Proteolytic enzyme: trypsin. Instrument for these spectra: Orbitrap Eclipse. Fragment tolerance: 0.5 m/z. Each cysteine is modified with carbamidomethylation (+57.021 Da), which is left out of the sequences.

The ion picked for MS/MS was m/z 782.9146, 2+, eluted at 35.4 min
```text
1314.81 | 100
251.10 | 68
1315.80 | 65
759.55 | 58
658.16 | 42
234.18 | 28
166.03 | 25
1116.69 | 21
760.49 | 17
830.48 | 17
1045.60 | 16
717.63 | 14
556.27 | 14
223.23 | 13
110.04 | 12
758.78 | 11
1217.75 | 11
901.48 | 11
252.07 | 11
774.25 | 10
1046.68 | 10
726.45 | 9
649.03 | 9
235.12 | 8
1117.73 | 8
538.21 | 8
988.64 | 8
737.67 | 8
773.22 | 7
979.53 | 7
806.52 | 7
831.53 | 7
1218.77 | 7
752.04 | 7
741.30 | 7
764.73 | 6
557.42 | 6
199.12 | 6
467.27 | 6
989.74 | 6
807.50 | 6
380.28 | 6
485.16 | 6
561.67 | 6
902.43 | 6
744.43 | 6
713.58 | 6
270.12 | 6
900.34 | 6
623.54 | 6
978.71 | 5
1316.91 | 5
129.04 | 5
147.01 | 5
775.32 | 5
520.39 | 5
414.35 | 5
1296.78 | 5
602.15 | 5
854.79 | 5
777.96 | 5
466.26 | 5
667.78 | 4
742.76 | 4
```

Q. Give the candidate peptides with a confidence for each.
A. LHPTAGSAAPPVFSGR, 0.99

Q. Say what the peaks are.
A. 110.04 imm. H | 223.23 a2 | 234.18 b2-NH3 | 251.10 b2 | 466.26 y4 | 520.39 b5 | 649.03 y14-H2O(2+) | 658.16 y14(2+) | 717.63 y15-H2O(2+) or b8-H2O | 726.45 y15(2+) | 759.55 y7 | 760.49 y7+i | 774.25 precursor-H2O(2+) | 806.52 b9 | 830.48 y8 | 831.53 y8+i | 901.48 y9 | 902.43 y9+i | 988.64 y10 | 1045.60 y11 | 1046.68 y11+i | 1116.69 y12 | 1117.73 y12+i | 1217.75 y13 | 1296.78 y14-H2O | 1314.81 y14 | 1315.80 y14+i

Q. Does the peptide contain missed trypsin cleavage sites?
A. None present.

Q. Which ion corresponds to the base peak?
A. The peak at m/z 1314.81 is y14: the last 14 residues (PTAGSAAPPVFSGR), charge 1+.